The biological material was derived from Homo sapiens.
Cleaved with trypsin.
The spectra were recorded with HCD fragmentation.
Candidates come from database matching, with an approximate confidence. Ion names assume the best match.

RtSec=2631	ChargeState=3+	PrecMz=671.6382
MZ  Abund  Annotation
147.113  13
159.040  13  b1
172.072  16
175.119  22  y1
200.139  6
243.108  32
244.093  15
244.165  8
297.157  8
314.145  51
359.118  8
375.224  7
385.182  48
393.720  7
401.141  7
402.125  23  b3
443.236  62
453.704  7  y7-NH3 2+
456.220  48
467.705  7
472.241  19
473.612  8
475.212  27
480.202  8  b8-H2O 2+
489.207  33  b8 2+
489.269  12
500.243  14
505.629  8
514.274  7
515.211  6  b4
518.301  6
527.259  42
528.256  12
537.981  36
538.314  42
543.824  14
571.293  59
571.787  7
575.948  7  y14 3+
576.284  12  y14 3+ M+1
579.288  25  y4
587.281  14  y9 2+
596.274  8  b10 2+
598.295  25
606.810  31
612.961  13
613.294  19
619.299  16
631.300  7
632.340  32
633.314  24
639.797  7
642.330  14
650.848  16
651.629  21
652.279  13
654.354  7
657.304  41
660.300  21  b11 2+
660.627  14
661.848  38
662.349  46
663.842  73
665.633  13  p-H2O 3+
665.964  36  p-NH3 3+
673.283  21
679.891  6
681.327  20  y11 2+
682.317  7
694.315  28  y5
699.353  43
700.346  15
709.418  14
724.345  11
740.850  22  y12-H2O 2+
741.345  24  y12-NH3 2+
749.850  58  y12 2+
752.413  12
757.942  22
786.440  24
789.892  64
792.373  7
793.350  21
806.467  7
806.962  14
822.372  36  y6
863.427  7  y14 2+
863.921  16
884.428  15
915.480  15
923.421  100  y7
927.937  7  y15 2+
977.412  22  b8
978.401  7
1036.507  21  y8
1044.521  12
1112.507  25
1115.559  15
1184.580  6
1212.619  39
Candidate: [+43.0058]-DENIHTSHITQDEFQR (0.99)
Mods: carbamylation on the N-terminus; Chemical formula: C83H125N27O32; Mass error: -2.8 ppm; Bonds covered: 12 of 15; Protein match: Centromere protein C (CENPC, Q03188); Protein positions: 441-456; Organism: Homo sapiens; Measured neutral mass: 2011.893 Da